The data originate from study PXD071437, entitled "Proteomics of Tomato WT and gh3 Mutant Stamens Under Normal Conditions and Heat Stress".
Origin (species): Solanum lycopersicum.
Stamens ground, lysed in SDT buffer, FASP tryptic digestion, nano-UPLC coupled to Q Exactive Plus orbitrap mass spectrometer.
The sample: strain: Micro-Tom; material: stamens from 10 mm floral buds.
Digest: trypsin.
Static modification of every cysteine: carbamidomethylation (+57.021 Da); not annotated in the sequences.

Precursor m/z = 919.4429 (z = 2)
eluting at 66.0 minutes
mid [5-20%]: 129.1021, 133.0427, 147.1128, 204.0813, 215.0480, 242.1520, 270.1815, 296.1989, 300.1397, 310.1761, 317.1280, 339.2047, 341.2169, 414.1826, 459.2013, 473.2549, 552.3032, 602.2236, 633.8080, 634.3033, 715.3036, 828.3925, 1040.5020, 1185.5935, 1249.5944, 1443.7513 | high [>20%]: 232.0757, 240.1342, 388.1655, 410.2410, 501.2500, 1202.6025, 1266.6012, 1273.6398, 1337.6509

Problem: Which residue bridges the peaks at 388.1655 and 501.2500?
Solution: The two peaks differ by 113.0845; this matches leucine or isoleucine (L/I), residue mass 113.0841.

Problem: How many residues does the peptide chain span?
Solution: 16 amino acid residues.

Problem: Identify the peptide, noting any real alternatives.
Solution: {"ACVGLAPENNM[+15.9949]ILEYK": "99%"}

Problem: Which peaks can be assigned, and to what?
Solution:
- y1-H2O, 129.1021
- C(cam) immonium, 133.0427
- y1, 147.1128
- a2, 204.0813
- b2, 232.0757
- int GLA, 242.1520
- int VGL, 270.1815
- y2, 310.1761
- int CVG, 317.1280
- int GLAP, 339.2047
- int VGLA, 341.2169
- b4, 388.1655
- a5, 473.2549
- b5, 501.2500
- y4, 552.3032
- int PENNM[+15.9949], 602.2236
- y10++, 633.8080
- int PENNM[+15.9949]I, 715.3036
- y8, 1040.5020
- y10-CH4SO, 1202.6025
- y10, 1266.6012
- y11-CH4SO, 1273.6398
- y11, 1337.6509
- y13-CH4SO, 1443.7513

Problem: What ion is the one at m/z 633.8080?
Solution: The signal at m/z 633.8080 is annotated y10++: the last 10 residues (PENNMILEYK), charge 2+.